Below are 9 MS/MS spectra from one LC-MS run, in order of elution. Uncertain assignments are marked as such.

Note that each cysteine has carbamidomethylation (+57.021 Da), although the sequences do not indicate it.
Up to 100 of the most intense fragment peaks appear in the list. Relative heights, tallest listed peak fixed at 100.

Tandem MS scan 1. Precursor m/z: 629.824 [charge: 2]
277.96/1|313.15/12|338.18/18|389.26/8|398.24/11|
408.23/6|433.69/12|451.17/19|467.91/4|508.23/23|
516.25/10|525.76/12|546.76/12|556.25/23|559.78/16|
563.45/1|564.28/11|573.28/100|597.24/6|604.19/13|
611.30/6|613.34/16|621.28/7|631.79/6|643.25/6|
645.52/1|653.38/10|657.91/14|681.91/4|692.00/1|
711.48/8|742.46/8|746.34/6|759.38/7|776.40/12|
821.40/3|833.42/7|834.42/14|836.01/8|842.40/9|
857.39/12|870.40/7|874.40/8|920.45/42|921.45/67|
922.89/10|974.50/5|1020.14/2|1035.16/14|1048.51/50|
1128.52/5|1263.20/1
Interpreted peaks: 613.34 -> y(5); 776.40 -> y(6); 833.42 -> y(7); 920.45 -> y(8); 1048.51 -> y(9); 573.28 -> y(10)^2; 870.40 -> b(8); 759.38 -> y(6)-17; 516.25 -> y(9)-17^2; 1128.52 -> y(10)-17; 564.28 -> y(10)-18^2; 842.40 -> a(8); 338.18 -> SHL internal
Leading candidate: LPQSGYSHLTR
Certainty: very high
Bonds covered: 7 of 10; Termini: one end was not made by the enzyme; Order taken from the database: S7-H8, L9-R11

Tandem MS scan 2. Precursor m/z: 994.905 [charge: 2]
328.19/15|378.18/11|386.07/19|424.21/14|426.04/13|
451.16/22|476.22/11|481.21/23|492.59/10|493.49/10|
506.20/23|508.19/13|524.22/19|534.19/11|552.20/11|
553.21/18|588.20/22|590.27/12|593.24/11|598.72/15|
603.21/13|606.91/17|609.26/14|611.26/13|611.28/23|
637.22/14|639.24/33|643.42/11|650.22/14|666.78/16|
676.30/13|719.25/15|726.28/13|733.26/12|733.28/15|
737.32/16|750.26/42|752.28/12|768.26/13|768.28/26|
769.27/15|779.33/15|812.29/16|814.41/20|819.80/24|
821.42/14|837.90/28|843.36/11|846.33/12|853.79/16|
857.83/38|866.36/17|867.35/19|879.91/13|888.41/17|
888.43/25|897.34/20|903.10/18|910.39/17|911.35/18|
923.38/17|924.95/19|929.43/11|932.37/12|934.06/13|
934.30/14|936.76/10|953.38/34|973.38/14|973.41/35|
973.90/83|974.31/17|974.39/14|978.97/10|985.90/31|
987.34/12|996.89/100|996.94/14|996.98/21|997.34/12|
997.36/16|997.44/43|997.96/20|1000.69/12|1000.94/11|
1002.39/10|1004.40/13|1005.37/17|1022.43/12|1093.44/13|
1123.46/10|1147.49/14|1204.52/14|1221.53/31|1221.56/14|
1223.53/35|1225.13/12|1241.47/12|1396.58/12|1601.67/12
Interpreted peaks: 378.18 -> y(3); 737.32 -> y(6); 866.36 -> y(7); 953.38 -> y(8); 1221.53 -> y(10); 611.28 -> y(10)^2; 639.24 -> b(5); 768.28 -> b(6); 1123.46 -> b(9); 590.27 -> y(5)-18; 1204.52 -> y(10)-17; 666.78 -> y(11)-18^2; 857.83 -> y(14)-17^2; 534.19 -> b(4)-18; 985.90 -> precursor-18^2
Leading candidate: EQMYSEPK[Carbamyl]SEEETCAK
Certainty: low

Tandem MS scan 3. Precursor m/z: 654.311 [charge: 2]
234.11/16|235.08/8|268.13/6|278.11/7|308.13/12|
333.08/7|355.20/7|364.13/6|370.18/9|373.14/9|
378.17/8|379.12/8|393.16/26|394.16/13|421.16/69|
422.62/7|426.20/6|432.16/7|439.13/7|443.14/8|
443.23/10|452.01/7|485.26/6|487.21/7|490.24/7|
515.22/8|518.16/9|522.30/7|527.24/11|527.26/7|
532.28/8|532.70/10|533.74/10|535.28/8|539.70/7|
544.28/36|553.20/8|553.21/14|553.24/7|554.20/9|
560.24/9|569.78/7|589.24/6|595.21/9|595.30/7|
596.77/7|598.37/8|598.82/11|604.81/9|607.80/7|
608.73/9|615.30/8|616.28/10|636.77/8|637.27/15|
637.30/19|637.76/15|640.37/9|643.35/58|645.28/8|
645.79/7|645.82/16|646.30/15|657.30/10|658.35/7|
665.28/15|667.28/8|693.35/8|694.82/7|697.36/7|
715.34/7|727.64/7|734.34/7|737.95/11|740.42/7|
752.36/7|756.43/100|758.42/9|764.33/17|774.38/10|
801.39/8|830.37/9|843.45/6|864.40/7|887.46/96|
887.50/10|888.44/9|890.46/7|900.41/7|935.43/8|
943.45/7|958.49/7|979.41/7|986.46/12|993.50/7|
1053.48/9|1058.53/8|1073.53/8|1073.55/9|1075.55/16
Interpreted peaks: 443.23 -> y(4); 544.28 -> y(5); 643.35 -> y(6); 756.43 -> y(7); 887.46 -> y(8); 1073.55 -> y(9); 235.08 -> b(2); 421.16 -> b(3); 665.28 -> b(5); 426.20 -> y(4)-17; 393.16 -> a(3)
Leading candidate: N[Ammonia-loss]HWMLVTGNPR
Certainty: moderate

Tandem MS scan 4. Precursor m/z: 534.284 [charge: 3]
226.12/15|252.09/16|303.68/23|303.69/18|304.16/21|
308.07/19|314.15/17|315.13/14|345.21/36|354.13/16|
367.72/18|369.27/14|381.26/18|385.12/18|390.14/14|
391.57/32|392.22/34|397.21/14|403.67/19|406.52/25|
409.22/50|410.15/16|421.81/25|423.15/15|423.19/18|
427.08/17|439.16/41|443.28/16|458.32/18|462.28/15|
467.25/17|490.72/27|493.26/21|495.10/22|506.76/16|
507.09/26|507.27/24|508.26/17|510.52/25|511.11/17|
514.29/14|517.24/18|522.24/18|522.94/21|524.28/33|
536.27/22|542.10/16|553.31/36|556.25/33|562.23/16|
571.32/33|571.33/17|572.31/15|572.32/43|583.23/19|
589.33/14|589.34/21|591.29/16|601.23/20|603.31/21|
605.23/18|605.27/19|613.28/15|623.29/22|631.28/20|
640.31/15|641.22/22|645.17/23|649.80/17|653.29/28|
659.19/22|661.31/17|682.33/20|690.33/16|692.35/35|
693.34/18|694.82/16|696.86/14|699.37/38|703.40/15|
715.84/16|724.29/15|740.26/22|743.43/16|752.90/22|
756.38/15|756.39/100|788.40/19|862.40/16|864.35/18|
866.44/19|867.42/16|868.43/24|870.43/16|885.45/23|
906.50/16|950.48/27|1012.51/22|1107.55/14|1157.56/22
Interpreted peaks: 304.16 -> y(2); 514.29 -> y(4); 571.32 -> y(5); 699.37 -> y(6); 756.39 -> y(7); 1012.51 -> y(9); 506.76 -> y(9)^2; 589.34 -> b(5); 866.44 -> y(8)-18; 867.42 -> y(8)-17; 571.33 -> b(5)-18; 885.45 -> b(8)-17; 522.24 -> HQQQ internal
Leading candidate: PLLHQQQGQGPLER
Certainty: moderate

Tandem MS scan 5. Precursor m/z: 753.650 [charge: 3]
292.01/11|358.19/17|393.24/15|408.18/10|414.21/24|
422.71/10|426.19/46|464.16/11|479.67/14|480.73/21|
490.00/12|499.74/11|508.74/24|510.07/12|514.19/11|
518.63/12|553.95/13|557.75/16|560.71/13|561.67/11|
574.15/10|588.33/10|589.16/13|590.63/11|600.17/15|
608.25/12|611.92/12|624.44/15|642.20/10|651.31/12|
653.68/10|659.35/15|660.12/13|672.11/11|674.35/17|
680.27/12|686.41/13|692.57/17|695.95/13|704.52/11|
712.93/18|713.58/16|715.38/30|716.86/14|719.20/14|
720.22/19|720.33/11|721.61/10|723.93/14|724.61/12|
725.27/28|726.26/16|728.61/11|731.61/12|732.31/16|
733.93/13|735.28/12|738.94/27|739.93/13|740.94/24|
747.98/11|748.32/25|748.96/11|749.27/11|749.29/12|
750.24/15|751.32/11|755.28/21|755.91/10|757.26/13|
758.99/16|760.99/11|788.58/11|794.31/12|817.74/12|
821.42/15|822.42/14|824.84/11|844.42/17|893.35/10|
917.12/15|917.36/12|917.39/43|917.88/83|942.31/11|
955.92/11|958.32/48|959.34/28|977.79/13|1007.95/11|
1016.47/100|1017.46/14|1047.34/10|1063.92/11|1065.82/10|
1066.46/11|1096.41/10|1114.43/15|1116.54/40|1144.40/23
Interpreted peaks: 393.24 -> y(3); 715.38 -> y(7); 358.19 -> y(7)^2; 844.42 -> y(8); 422.71 -> y(8)^2; 1016.47 -> y(10); 508.74 -> y(10)^2; 651.31 -> y(12)^2; 426.19 -> b(5); 958.32 -> b(9); 1144.40 -> b(10); 499.74 -> y(10)-18^2; 408.18 -> b(5)-18; 747.98 -> precursor-17^3; 748.32 -> precursor-17^3 iso1
Leading candidate: VGT[Dehydrated]GEPCCDWVGDEGAGHFVK
Certainty: very low
Could also be: VGTGE[Dehydrated]PCCDWVGDEGAGHFVK [very low]
Positional isomers that this scan does not fully resolve.

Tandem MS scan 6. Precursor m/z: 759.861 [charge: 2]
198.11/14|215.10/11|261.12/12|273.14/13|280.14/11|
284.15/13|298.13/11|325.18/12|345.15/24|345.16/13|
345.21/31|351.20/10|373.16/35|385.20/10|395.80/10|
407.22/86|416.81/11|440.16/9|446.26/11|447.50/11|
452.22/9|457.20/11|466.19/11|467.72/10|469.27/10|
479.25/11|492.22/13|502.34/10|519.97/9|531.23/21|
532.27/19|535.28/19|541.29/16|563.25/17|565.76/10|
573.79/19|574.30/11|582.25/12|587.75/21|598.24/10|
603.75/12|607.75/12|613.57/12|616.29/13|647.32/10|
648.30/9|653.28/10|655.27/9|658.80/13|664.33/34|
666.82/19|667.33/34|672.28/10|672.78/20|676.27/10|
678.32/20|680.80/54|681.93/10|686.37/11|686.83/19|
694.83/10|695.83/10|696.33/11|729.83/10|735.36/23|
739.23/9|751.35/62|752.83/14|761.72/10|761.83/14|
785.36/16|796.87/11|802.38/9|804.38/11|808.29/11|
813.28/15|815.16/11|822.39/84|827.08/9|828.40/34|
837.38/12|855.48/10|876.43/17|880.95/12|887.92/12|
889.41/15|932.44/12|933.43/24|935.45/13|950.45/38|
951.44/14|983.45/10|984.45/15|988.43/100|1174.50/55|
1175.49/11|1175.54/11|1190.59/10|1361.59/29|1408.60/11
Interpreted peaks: 407.22 -> y(3); 535.28 -> y(4); 664.33 -> y(5); 735.36 -> y(6); 822.39 -> y(7); 950.45 -> y(8); 532.27 -> y(9)^2; 573.79 -> y(10)^2; 373.16 -> b(2); 984.45 -> b(8); 804.38 -> y(7)-18; 932.44 -> y(8)-18; 933.43 -> y(8)-17; 345.16 -> a(2); 751.35 -> precursor-17^2; 325.18 -> T[Dehydrated]IQ internal
Leading candidate: WWT[Dehydrated]IQSAEQPYK
Certainty: high
Bonds covered: 8 of 11; Order taken from the database: P10-K12

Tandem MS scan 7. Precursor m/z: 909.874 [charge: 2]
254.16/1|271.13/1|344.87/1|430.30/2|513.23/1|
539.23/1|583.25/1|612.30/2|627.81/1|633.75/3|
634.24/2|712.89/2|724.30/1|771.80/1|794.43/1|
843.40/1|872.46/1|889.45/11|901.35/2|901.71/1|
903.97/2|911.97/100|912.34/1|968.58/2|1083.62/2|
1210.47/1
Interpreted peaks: 633.75 -> y(10)^2; 771.80 -> y(12)^2; 1210.47 -> b(9); 634.24 -> b(10)^2; 539.23 -> b(8)-18^2; 901.35 -> precursor-17^2
Leading candidate: YIEFHCNMDGYVDR
Certainty: moderate

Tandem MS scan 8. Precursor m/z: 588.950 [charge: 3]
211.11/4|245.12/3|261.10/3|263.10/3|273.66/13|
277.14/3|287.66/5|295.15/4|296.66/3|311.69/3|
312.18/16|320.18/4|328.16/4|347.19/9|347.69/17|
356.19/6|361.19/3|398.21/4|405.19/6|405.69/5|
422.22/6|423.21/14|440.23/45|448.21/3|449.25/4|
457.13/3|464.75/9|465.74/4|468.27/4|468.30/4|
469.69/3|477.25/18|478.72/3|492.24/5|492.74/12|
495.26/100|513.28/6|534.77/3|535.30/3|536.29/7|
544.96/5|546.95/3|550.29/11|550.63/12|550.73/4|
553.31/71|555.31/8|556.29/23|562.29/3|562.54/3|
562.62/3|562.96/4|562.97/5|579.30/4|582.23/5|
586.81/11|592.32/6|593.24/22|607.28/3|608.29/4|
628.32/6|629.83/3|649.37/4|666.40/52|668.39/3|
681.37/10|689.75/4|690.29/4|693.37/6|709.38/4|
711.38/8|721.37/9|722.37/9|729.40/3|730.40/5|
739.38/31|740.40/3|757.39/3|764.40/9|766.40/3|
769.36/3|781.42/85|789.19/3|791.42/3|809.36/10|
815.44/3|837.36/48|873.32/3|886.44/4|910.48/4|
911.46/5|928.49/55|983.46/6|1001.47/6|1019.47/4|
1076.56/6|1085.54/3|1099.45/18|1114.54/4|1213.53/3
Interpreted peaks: 312.18 -> y(2); 440.23 -> y(3); 553.31 -> y(4); 666.40 -> y(5); 781.42 -> y(6); 928.49 -> y(7); 464.75 -> y(7)^2; 586.81 -> y(9)^2; 769.36 -> y(12)^2; 593.24 -> b(5); 690.29 -> b(6); 837.36 -> b(7); 1099.45 -> b(9); 295.15 -> y(2)-17; 423.21 -> y(3)-17; 536.29 -> y(4)-17; 649.37 -> y(5)-17; 764.40 -> y(6)-17; 910.48 -> y(7)-18; 911.46 -> y(7)-17; 628.32 -> y(10)-98^2; 211.11 -> b(2)-17; 495.26 -> b(5)-98; 592.32 -> b(6)-98; 296.66 -> b(6)-98^2; 739.38 -> b(7)-98; 886.44 -> b(8)-98; 1001.47 -> b(9)-98; 809.36 -> a(7); 556.29 -> precursor-98^3; 245.12 -> PF internal
Leading candidate: ARPST[Phospho]PFFDLLQHR
Certainty: high
Could also be: ARPS[Phospho]TPFFDLLQHR [very low]
Positional isomers that this scan does not fully resolve.
Bonds covered: 9 of 13; Order taken from the database: A1-R2, P3-T5, H13-R14

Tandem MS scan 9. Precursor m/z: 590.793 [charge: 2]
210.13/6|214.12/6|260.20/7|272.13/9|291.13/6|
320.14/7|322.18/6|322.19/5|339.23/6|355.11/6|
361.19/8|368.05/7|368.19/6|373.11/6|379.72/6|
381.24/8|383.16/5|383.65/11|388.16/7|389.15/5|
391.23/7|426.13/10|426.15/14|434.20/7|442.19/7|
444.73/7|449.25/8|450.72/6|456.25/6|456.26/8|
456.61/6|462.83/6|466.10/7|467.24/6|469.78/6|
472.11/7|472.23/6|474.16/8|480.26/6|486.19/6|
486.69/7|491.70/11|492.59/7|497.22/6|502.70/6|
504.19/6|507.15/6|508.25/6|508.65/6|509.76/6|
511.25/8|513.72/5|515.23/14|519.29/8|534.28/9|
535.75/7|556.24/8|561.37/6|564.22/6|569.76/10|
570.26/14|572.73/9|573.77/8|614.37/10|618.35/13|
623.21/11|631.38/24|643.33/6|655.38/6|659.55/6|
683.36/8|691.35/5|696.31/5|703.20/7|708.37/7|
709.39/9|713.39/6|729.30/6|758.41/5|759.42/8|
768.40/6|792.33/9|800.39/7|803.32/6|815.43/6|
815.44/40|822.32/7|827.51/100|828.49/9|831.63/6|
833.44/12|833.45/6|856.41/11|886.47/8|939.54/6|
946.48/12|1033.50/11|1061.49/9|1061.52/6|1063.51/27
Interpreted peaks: 260.20 -> y(2); 391.23 -> y(3); 519.29 -> y(5); 618.35 -> y(6); 758.41 -> y(8); 379.72 -> y(8)^2; 815.44 -> y(9); 946.48 -> y(10); 1033.50 -> y(11); 508.25 -> y(11)-18^2
Leading candidate: FSMGS[Dehydrated]AVAGMLK
Certainty: low

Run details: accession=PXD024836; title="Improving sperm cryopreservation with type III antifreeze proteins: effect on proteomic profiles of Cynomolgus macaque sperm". The study asks how antifreeze protein III (AFP III) protects cynomolgus macaque sperm during cryopreservation. Sperm proteomes of three groups were compared: fresh sperm, sperm frozen-thawed without AFP III, and sperm frozen-thawed with 0.1 µg/ml AFP III. Washed sperm were sonicated in lysis buffer, and protein was quantified by BCA and digested with trypsin. Peptides were separated on a 25 cm C18 column with a nanoElute UHPLC and analysed label-free on a timsTOF Pro in PASEF mode. Conditions of this sample: organism: Macaca fascicularis; material: sperm. The digest was prepared with trypsin. Tandem mass spectra were obtained on timsTOF Pro.